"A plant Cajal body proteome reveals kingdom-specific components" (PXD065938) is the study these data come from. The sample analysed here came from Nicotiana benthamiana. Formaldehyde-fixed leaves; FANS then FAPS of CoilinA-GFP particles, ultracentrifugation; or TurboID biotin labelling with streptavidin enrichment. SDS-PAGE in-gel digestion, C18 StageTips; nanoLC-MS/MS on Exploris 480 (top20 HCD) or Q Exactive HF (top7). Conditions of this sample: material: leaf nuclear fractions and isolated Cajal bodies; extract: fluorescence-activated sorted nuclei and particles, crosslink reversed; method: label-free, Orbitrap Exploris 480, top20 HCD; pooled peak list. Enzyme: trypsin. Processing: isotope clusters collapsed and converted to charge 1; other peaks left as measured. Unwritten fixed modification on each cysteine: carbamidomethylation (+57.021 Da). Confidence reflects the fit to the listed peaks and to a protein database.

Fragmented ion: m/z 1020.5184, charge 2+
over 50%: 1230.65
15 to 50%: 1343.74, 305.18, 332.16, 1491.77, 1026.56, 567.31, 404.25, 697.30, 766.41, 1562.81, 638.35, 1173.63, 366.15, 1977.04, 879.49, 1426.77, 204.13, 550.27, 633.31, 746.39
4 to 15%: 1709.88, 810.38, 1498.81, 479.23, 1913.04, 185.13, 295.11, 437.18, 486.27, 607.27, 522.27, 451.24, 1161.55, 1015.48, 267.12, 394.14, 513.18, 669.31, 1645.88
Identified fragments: 185.13 -> b2, 204.13 -> y2, 267.12 -> internal M[Oxidation]F-CO, 295.11 -> internal M[Oxidation]F, 305.18 -> y3, 332.16 -> b3, 366.15 -> internal AM[Oxidation]F, 404.25 -> y4, 437.18 -> internal AM[Oxidation]FA, 451.24 -> a4, 479.23 -> b4, 486.27 -> b5-CH4SO, 513.18 -> internal M[Oxidation]FAM[Oxidation], 522.27 -> a5, 550.27 -> b5, 567.31 -> y5, 633.31 -> b6-CH4SO, 638.35 -> y6, 669.31 -> a6, 697.30 -> b6, 746.39 -> b7-CH4SO, 766.41 -> y7, 810.38 -> b7, 879.49 -> y8, 1026.56 -> y9, 1161.55 -> b10, 1173.63 -> y10, 1230.65 -> y11, 1343.74 -> y12, 1426.77 -> y13-CH4SO
Possible sequences:
#1 LAM[Oxidation]FAM[Oxidation]LGFFIQAYVTGK, firm, 99%
Explained intensity: 82%
Bond coverage: 15 of 17
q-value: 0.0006
Precursor neutral mass: 2039.022 Da